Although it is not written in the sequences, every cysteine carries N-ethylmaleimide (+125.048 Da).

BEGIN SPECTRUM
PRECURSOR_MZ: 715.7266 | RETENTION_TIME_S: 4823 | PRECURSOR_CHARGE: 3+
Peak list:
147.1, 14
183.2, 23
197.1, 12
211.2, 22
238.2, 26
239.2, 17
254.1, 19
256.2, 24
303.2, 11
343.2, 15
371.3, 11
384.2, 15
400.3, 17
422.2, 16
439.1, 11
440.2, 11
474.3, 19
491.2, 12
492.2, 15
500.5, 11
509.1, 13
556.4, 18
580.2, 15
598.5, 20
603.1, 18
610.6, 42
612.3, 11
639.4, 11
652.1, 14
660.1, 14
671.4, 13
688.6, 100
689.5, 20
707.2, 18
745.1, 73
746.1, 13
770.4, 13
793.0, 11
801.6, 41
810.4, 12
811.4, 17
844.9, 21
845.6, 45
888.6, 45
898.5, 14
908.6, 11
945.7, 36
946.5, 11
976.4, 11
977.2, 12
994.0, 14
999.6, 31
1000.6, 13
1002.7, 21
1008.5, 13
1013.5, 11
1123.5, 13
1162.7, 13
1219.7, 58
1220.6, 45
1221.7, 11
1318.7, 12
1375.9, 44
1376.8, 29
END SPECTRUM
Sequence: unidentified
Measured neutral mass: 2144.158 Da

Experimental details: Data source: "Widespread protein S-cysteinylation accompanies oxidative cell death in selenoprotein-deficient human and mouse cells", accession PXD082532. The study covers Homo sapiens and Mus musculus. Cleavage enzyme: trypsin. Spectra from Orbitrap Fusion Lumos, fragmentation method HCD. Low-resolution MS/MS; allow 0.5 m/z on fragment masses.